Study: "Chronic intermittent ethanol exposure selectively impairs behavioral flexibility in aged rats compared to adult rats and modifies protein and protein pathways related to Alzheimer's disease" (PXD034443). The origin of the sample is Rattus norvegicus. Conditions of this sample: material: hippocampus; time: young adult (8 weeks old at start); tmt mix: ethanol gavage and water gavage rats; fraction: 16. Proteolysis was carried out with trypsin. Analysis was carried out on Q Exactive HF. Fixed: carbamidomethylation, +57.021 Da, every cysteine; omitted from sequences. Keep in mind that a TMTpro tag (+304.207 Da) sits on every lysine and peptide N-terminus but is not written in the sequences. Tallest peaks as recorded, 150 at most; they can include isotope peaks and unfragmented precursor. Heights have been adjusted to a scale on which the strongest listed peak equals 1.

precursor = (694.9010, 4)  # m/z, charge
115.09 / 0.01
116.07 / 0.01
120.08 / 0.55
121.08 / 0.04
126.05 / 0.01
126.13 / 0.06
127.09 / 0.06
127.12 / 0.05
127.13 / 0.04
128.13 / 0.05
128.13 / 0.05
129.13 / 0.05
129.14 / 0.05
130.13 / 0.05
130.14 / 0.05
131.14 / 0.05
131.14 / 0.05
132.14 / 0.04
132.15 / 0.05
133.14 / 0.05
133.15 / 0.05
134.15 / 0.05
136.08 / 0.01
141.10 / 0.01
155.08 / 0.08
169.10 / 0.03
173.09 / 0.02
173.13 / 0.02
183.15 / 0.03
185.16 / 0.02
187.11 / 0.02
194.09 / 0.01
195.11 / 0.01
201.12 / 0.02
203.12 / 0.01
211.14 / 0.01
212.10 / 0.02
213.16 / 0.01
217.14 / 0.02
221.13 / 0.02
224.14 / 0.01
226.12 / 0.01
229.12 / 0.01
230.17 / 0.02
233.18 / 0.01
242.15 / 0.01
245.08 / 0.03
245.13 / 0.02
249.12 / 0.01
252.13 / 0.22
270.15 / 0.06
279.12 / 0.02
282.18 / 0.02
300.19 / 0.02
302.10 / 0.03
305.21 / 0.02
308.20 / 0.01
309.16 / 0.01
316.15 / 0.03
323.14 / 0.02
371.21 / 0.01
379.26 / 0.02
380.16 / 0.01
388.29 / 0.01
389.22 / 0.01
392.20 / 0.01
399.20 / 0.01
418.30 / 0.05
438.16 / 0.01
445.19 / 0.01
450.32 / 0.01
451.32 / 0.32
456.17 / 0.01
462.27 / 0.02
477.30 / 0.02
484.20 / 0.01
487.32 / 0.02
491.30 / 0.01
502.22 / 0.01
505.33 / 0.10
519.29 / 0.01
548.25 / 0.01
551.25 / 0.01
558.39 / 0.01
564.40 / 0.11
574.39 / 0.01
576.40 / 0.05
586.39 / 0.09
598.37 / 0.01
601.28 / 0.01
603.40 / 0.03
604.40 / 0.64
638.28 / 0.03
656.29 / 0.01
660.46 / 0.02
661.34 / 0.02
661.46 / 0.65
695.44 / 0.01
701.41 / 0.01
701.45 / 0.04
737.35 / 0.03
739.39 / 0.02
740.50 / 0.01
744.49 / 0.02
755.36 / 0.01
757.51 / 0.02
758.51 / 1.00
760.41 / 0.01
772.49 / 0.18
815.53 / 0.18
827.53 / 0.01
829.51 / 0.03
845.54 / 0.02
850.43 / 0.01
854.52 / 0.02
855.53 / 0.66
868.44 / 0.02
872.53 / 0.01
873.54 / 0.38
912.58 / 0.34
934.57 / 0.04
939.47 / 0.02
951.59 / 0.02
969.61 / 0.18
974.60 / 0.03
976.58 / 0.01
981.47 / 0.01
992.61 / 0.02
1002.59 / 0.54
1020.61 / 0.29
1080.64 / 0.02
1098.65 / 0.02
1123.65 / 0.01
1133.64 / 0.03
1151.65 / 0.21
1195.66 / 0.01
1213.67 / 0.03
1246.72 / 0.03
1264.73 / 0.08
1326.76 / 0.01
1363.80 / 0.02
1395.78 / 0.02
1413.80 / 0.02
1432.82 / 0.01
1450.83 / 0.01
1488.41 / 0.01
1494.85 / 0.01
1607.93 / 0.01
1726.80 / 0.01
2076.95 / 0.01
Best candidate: LSVPATFMLVSLDEGPGPPIK
Estimated confidence: 0.99
Other contenders: none in contention
Modifications: only the fixed ones; Formula: C116[13C]14H212N24[15N]4O35S; Calculated mass: 2775.5742 Da; Precursor mass error: +0.3 ppm; Share of listed intensity explained: 92%; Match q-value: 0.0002; From protein: ubiquitinyl hydrolase 1 (Usp9x, A0A0G2K2C7); Taxon: Rattus norvegicus; Precursor neutral mass: 2775.575 Da; Order not shown by the fragments: none
Interpreted peaks: 120.08 imm F, 121.08 imm F M+1, 126.13 reporter, 127.09 internal GP-CO, 127.12 reporter, 127.13 reporter, 128.13 reporter, 128.13 reporter, 129.13 reporter, 129.14 reporter, 130.13 reporter, 130.14 reporter, 131.14 reporter, 131.14 reporter, 132.14 reporter, 132.15 reporter, 133.14 reporter, 133.15 reporter, 134.15 reporter, 141.10 internal PA-CO, 155.08 internal GP, 169.10 internal PA, 173.09 internal AT, 173.13 internal SL-CO, 183.15 internal PI-CO, 185.16 internal LV-CO, 187.11 internal SV, 195.11 internal PP, 201.12 internal SL, 211.14 internal PI, 212.10 internal GPG, 213.16 internal LV, 217.14 internal ML-CO, 221.13 internal TF-CO, 229.12 internal LD, 245.08 internal DE, 245.13 internal ML, 249.12 internal TF, 252.13 internal PGP, 270.15 internal PAT, 279.12 internal FM, 282.18 internal LVS-H2O, 300.19 internal LVS, 302.10 internal DEG, 305.21 whole tag, 308.20 internal PPI, 309.16 internal GPGP, 316.15 internal SLD, 380.16 internal TFM, 392.20 internal FML, 418.30 b1, 445.19 internal SLDE, 451.32 y1, 462.27 internal PGPPI, 487.32 b2-H2O, 505.33 b2, 548.25 internal PATFM, 564.40 y2, 576.40 a3, 586.39 b3-H2O, 604.40 b3, 661.34 internal PATFML, 661.46 y3, 701.45 b4, 740.50 y4-H2O, 744.49 a5, 758.51 y4, 772.49 b5, 815.53 y5, 845.54 a6, 855.53 b6-H2O, 873.54 b6, 912.58 y6, 969.61 y7, 992.61 a7, 1002.59 b7-H2O, 1020.61 b7, 1080.64 y8-H2O, 1098.65 y8, 1123.65 a8, 1133.64 b8-H2O, 1151.65 b8, 1195.66 y9-H2O, 1213.67 y9, 1246.72 b9-H2O, 1264.73 b9, 1326.76 y10, 1363.80 b10, 1395.78 y11-H2O, 1413.80 y11, 1432.82 b11-H2O, 1450.83 b11, 1494.85 y12-H2O, 1607.93 y13-H2O